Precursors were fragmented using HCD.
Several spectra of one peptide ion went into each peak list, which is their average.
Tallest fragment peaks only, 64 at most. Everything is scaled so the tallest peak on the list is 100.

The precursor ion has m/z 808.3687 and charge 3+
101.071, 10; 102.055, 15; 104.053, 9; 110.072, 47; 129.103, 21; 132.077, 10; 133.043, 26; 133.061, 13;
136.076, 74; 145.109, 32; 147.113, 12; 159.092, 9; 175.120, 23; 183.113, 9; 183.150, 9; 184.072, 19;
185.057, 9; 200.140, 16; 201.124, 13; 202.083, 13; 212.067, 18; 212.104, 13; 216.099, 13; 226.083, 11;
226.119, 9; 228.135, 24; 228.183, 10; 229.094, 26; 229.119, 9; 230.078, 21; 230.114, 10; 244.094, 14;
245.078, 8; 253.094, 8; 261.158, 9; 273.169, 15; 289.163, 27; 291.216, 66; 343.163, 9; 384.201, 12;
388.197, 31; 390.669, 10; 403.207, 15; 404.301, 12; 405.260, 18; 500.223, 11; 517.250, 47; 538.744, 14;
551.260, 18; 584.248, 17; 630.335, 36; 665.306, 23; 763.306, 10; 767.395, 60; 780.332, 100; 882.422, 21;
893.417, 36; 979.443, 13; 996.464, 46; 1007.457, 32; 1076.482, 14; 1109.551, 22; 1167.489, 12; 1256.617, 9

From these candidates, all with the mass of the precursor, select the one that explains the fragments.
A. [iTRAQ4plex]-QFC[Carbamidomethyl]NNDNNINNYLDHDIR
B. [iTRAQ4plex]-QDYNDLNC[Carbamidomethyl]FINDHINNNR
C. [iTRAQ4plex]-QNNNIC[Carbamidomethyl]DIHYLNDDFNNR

The answer is B, [iTRAQ4plex]-QDYNDLNC[Carbamidomethyl]FINDHINNNR. A count of matched b and y ions gives 2 for A, 19 for B and 8 for C.

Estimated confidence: almost certain, 99%
Fragment ions: 101.071 imm Q, 110.072 imm H, 133.043 imm C(cam), 136.076 imm Y, 145.109 tag ion, 175.120 y1, 200.140 int. LN-CO, 201.124 int. DL-CO, 202.083 int. ND-CO, 228.135 int. LN, 229.094 int. NN, 229.119 int. DL, 230.078 int. ND, 253.094 int. DH, 261.158 int. FI, 273.169 b1, 289.163 y2, 343.163 int. NDL, 384.201 y6²⁺, 388.197 b2, 403.207 y3, 500.223 y4-NH3, 517.250 y4, 551.260 b3, 630.335 y5, 665.306 b4, 763.306 b5-NH3, 767.395 y6, 780.332 b5, 882.422 y7, 893.417 b6, 979.443 y8-NH3, 996.464 y8, 1007.457 b7, 1109.551 y9, 1167.489 b8, 1256.617 y10